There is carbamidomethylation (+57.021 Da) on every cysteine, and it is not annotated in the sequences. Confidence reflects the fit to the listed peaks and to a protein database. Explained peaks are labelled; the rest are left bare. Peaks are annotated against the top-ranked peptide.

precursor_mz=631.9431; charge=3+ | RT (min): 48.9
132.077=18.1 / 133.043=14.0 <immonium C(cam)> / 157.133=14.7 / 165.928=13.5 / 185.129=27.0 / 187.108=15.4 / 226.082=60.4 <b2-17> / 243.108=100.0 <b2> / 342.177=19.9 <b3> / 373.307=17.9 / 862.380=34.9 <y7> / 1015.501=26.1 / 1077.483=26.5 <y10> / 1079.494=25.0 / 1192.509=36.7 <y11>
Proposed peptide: NQVCSIDGGTSTTTCHR - probable
Modified residues: only the fixed ones; Theoretical neutral mass: 1892.8105 Da; Error: -1.6 ppm; Matched intensity: 65%; Backbone bonds with an ion: 5 of 16

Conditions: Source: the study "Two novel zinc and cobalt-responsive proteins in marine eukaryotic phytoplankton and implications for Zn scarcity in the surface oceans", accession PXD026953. Recorded for this sample: organism: Thalassiosira pseudonana; strain: CCMP1335; material: whole cells; treatment: zinc added (no cobalt); time: log phase; medium: EDTA-buffered trace metal seawater medium. The digest was prepared with trypsin. The spectra were recorded on Q Exactive.